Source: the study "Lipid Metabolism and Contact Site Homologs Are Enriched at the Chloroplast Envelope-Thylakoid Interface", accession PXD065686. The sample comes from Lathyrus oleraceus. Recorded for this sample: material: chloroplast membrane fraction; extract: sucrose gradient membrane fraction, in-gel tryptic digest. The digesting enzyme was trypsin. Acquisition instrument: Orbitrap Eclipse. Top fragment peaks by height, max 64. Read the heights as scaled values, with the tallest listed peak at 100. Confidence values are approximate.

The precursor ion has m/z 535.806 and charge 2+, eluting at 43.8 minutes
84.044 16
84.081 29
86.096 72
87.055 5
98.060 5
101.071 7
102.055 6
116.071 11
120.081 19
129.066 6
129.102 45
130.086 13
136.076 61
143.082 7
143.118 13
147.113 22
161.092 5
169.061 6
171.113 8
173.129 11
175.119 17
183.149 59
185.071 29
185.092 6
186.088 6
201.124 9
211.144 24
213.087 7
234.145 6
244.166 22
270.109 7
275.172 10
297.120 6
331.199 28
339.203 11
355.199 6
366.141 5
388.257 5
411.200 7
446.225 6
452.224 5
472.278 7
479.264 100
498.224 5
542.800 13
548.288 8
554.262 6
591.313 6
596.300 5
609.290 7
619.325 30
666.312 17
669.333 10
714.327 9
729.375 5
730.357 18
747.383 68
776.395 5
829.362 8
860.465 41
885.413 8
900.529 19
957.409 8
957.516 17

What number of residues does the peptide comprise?
10 amino acid residues.

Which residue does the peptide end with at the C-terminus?
K, lysine.

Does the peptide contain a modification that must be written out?
Yes. Present: carbamidomethylation on C6.

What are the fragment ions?
| m/z | ion |
|---|---|
| 147.113 | y_1 |
| 275.172 | y_3 |
| 388.257 | y_4 |
| 548.288 | y_5 |
| 619.325 | y_6 |
| 747.383 | y_7 |
| 860.465 | y_8 |
| 957.516 | y_9 |
| 479.264 | y_9^2+ |
| 211.144 | b_2 |
| 129.102 | y_1-18 |
| 130.086 | y_1-17 |
| 201.124 | y_2-17 |
| 730.357 | y_7-17 |
| 183.149 | a_2 |
| 129.066 | internal-GA |
| 143.118 | internal-IG-28 |
| 171.113 | internal-IG |
| 339.203 | internal-PIQ |
| 84.044 | immonium Q-17 |
| 84.081 | immonium K-17 |
| 86.096 | immonium L/I |
| 101.071 | immonium Q |

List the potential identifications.
IPIQAC(+57.02)IGAK
Confidence: 99%

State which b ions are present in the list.
b2.